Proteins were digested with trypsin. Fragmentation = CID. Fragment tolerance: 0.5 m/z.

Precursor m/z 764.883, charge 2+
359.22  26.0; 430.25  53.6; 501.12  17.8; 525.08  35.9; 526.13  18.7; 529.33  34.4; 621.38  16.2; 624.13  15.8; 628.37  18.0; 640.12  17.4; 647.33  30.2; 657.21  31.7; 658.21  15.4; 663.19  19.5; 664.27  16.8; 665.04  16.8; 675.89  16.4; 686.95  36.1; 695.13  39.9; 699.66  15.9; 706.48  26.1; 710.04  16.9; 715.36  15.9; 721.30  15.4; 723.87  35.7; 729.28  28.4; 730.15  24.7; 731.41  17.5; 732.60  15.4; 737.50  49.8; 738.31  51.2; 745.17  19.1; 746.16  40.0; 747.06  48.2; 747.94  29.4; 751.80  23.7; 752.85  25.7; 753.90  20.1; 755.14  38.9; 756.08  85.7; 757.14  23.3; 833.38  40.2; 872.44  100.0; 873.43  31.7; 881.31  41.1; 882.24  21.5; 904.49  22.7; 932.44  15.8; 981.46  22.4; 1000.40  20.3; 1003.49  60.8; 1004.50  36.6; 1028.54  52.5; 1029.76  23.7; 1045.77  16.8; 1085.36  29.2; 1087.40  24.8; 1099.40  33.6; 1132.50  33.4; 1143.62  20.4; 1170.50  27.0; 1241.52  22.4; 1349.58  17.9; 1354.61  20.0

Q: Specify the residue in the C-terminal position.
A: It is arginine (R).

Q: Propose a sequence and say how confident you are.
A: GVNDDGVDEVVAALR (secure, 99%)

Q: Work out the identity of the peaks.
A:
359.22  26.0 [y3+]; 430.25  53.6 [y4+]; 501.12  17.8 [b5+]; 525.08  35.9 [unassigned]; 526.13  18.7 [unassigned]; 529.33  34.4 [y5+]; 621.38  16.2 [unassigned]; 624.13  15.8 [unassigned]; 628.37  18.0 [y6+]; 640.12  17.4 [unassigned]; 647.33  30.2 [unassigned]; 657.21  31.7 [b7+]; 658.21  15.4 [b7+ isotope]; 663.19  19.5 [unassigned]; 664.27  16.8 [unassigned]; 665.04  16.8 [unassigned]; 675.89  16.4 [unassigned]; 686.95  36.1 [y13++]; 695.13  39.9 [unassigned]; 699.66  15.9 [unassigned]; 706.48  26.1 [unassigned]; 710.04  16.9 [unassigned]; 715.36  15.9 [unassigned]; 721.30  15.4 [unassigned]; 723.87  35.7 [unassigned]; 729.28  28.4 [unassigned]; 730.15  24.7 [unassigned]; 731.41  17.5 [unassigned]; 732.60  15.4 [unassigned]; 737.50  49.8 [unassigned]; 738.31  51.2 [unassigned]; 745.17  19.1 [unassigned]; 746.16  40.0 [unassigned]; 747.06  48.2 [unassigned]; 747.94  29.4 [unassigned]; 751.80  23.7 [unassigned]; 752.85  25.7 [unassigned]; 753.90  20.1 [unassigned]; 755.14  38.9 [unassigned]; 756.08  85.7 [precursor-H2O++]; 757.14  23.3 [unassigned]; 833.38  40.2 [unassigned]; 872.44  100.0 [y8+]; 873.43  31.7 [y8+ isotope]; 881.31  41.1 [unassigned]; 882.24  21.5 [unassigned]; 904.49  22.7 [unassigned]; 932.44  15.8 [unassigned]; 981.46  22.4 [unassigned]; 1000.40  20.3 [b10+]; 1003.49  60.8 [unassigned]; 1004.50  36.6 [unassigned]; 1028.54  52.5 [y10+]; 1029.76  23.7 [unassigned]; 1045.77  16.8 [unassigned]; 1085.36  29.2 [unassigned]; 1087.40  24.8 [unassigned]; 1099.40  33.6 [b11+]; 1132.50  33.4 [unassigned]; 1143.62  20.4 [y11+]; 1170.50  27.0 [b12+]; 1241.52  22.4 [b13+]; 1349.58  17.9 [unassigned]; 1354.61  20.0 [b14+]

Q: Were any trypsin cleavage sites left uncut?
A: No, none.

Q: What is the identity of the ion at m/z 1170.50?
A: The ion at m/z 1170.50 is b12+, corresponding to the first 12 residues (GVNDDGVDEVVA), charge 1+.

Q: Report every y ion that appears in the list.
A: y3, y4, y5, y6, y8, y10, y11 and y13.